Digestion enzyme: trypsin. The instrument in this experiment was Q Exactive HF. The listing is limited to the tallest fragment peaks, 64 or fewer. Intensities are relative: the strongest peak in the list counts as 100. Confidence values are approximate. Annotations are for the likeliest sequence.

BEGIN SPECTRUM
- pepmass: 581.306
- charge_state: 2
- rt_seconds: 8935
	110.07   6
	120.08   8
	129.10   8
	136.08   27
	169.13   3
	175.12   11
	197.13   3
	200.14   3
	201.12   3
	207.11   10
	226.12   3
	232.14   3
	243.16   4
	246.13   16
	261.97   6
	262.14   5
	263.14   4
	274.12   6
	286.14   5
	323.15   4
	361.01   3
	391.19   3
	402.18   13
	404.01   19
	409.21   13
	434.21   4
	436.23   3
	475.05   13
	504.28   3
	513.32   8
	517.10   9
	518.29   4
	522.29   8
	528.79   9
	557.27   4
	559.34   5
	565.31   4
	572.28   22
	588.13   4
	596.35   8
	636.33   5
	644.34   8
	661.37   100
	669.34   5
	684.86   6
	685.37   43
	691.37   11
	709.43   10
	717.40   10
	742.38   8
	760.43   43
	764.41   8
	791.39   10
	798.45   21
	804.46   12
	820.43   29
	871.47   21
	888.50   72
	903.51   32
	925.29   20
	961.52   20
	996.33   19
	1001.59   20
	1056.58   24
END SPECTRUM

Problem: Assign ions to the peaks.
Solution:
120.08 Imm-F
175.12 y1+
246.13 a2+
274.12 b2+
402.18 b3+
434.21 y3-NH3+
644.34 y5-NH3+
661.37 y5+
760.43 y6+
871.47 y7-NH3+
888.50 y7+
1001.59 y8+

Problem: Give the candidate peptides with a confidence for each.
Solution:
1) C(cam)LQVPLFER (90%)

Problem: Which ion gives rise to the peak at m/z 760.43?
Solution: Ion: y6+. m/z: 760.43. Corresponds to the last 6 residues (VPLFER), charge 1+.